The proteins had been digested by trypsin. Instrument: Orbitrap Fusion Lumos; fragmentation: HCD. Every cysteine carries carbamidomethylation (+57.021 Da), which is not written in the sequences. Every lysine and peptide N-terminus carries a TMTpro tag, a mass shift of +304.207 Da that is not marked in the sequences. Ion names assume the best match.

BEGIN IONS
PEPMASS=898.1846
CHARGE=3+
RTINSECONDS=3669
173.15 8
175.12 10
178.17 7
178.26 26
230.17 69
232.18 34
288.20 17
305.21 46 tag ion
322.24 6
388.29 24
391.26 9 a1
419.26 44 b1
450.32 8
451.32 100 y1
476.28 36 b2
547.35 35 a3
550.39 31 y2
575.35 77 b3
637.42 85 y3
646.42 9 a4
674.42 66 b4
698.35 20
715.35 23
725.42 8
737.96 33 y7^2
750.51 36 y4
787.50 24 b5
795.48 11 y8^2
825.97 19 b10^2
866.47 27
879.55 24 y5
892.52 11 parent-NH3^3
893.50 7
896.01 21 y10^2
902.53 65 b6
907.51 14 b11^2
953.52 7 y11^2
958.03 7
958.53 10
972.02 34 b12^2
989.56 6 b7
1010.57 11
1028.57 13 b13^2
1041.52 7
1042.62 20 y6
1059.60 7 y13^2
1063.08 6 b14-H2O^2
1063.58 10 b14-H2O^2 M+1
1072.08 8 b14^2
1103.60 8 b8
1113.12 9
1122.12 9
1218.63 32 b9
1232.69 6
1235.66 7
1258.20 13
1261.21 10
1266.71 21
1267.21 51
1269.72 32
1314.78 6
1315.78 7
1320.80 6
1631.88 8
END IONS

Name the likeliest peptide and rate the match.
1. NGVVLDSNDKYEISVK: 99%